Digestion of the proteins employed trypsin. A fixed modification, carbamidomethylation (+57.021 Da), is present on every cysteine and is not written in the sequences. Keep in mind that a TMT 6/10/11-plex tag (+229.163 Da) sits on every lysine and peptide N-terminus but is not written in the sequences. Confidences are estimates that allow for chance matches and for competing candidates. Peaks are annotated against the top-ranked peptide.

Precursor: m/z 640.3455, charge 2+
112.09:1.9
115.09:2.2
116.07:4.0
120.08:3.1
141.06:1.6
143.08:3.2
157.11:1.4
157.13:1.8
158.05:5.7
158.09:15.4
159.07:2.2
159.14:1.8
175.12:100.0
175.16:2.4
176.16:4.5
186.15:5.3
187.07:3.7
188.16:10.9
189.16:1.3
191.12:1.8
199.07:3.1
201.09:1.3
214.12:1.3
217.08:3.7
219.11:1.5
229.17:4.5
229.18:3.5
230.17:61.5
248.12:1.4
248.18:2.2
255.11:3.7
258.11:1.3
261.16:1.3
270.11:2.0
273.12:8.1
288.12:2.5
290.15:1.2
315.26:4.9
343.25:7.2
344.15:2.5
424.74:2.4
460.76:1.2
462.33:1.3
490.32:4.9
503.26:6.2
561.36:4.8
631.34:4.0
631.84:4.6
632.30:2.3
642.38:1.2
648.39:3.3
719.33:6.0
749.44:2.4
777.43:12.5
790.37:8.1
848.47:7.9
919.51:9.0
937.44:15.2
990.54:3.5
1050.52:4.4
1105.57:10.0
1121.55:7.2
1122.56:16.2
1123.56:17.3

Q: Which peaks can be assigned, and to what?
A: 112.09 = immonium R-NH3; 115.09 = internal AA-CO; 120.08 = immonium F; 141.06 = internal AS-H2O; 143.08 = internal AA; 157.11 = y1-H2O; 158.09 = y1-NH3; 159.07 = internal AS; 175.12 = y1; 187.07 = internal AD; 191.12 = internal FA-CO; 199.07 = internal SE-H2O; 201.09 = internal EA; 214.12 = internal AAA; 217.08 = internal SE; 219.11 = internal FA; 230.17 = intact tag; 258.11 = internal AAD; 270.11 = internal ASE-H2O; 273.12 = y2-NH3; 288.12 = internal ASE; 290.15 = y2; 315.26 = a1; 343.25 = b1; 344.15 = y3-NH3; 462.33 = a2; 490.32 = b2; 503.26 = y5; 561.36 = b3; 631.34 = parent-H2O++; 631.84 = parent-H2O++ iso1; 632.30 = y6; 648.39 = b4; 719.33 = y7; 749.44 = a5; 777.43 = b5; 790.37 = y8; 848.47 = b6; 919.51 = b7; 937.44 = y9; 990.54 = b8; 1105.57 = b9

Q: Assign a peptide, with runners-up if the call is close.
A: LFASEAAADR (prob. 0.99)

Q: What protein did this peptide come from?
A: Glyco_hydro_85 domain-containing protein (HaLaN_19771, A0A6A0A0N4, Haematococcus lacustris), residues 169 to 178 (not unique: other genes encoding it, 2).